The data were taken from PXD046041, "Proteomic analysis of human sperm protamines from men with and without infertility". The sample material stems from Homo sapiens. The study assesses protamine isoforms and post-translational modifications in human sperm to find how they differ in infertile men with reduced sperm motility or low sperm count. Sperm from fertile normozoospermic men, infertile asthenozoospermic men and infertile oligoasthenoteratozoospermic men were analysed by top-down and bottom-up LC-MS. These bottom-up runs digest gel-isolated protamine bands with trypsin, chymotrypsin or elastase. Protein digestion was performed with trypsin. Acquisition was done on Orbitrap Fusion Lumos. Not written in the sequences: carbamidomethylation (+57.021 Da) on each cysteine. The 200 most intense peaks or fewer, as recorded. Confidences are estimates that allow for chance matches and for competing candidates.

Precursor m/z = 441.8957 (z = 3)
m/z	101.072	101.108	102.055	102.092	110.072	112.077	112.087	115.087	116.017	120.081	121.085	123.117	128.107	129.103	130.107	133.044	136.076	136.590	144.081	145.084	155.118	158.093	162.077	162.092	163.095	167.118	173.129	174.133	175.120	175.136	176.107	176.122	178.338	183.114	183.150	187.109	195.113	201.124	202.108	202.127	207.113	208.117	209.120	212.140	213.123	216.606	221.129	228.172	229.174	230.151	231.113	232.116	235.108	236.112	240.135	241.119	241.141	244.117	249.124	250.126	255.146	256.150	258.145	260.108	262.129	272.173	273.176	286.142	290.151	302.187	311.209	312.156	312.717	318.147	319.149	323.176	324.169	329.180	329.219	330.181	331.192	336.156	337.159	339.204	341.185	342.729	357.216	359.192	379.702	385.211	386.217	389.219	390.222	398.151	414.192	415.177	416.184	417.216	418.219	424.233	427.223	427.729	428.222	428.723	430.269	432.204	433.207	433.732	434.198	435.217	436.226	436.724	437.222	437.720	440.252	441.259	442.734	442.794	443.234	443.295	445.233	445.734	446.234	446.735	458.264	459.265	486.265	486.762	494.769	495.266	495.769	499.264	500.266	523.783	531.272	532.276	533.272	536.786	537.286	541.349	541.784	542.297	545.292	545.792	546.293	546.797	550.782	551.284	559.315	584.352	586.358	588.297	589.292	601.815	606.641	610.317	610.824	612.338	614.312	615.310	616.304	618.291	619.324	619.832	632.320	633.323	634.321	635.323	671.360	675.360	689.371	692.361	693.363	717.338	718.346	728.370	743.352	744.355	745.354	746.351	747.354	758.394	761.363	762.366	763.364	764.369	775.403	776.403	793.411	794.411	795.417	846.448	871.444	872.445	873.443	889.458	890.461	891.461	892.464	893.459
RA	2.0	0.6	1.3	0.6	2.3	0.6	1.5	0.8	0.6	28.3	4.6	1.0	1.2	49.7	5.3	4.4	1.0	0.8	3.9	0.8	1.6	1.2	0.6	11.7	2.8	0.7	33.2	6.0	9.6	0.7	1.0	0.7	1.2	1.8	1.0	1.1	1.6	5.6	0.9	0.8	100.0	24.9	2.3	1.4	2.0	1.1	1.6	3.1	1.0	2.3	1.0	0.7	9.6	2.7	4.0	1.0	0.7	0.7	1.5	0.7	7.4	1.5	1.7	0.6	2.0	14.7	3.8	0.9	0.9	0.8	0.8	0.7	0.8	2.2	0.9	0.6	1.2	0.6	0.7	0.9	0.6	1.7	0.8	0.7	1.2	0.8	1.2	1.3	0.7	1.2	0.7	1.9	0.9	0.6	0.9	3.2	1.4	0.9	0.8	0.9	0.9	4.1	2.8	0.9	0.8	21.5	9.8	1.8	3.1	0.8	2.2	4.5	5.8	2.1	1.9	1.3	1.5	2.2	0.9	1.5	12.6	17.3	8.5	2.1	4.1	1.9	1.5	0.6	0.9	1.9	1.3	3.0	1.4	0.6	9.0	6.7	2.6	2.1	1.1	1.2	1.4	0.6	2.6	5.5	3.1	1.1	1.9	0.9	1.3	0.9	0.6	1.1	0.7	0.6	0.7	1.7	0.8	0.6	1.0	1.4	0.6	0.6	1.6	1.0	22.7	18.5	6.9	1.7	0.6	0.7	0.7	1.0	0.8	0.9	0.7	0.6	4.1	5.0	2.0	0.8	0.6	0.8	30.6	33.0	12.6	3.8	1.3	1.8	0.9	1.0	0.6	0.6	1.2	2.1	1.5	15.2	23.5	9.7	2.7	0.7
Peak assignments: y1 +R at 175.12 | y2 +P at 272.17 | y2(2+) at 136.59 | y3 +C at 432.20 | y3(2+) at 216.61 | y4 +V at 531.27 | y5 +T at 632.32 | y6 +E at 761.36 | y7 +K at 889.46 | y7(2+) at 445.23 | y8(2+) +V at 494.77 | y8(3+) at 330.18 | y9(2+) +T at 545.29 | b2 +SF at 235.11 | b3 +T at 336.16 | b6 +VKE at 692.36 | b7 +T at 793.41 | y1-NH3 at 158.09 | y2-NH3 at 255.15 | y3-H2O at 414.19 | y3-NH3 at 415.18 | y5-H2O at 614.31 | y6-H2O at 743.35 | y7-H2O at 871.44 | y7-NH3(2+) at 436.72 | y10-NH3(2+) at 610.32 | b3-H2O at 318.15 | b4-H2O at 417.22 | b7-H2O at 775.40 | a2 at 207.11 | precursor-NH3(3+) at 436.23 | internal-TV-CO at 173.13 | internal-TV-H2O at 183.11 | internal-TV at 201.12 | internal-FT-CO at 221.13 | internal-VK at 228.17 | internal-KE-CO at 230.15 | internal-FT-H2O at 231.11 | internal-KE-H2O at 240.14 | internal-FT at 249.12 | internal-KE at 258.15 | internal-VC at 260.11 | internal-TVK-H2O at 311.21 | internal-TVK at 329.22 | internal-VKE-H2O at 339.20 | internal-KET-H2O at 341.19 | internal-VKE at 357.22 | internal-KET at 359.19 | internal-TVKE at 458.26 | immonium K at 101.11 | immonium E at 102.06 | immonium R-NH3 at 112.09 | immonium F at 120.08 | immonium C(cam) at 133.04 | immonium F+i at 121.09 | internal-TV-CO+i at 174.13 | internal-TV-CO+2i at 175.14 | y1+i at 176.12 | internal-TV+i at 202.13 | a2+i at 208.12 | a2+2i at 209.12 | internal-VK+i at 229.17 | b2+i at 236.11 | internal-KE-H2O+i at 241.14 | y2-NH3+i at 256.15 | y2+i at 273.18 | b3-H2O+i at 319.15 | b3+i at 337.16 | y3-NH3+i at 416.18 | y3+i at 433.21 | internal-TVKE+i at 459.27 | y4+i at 532.28 | y5+i at 633.32 | y5+2i at 634.32 | y5+3i at 635.32 | b6+i at 693.36
Candidate: SFTVKETVCPR
Match probability: 99%
Alternative assignments: none close
Calculated mass: 1322.6653 Da
Precursor mass error: -0.0 ppm
Bond coverage: 9 of 10
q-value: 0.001
Observed mass: 1322.665 Da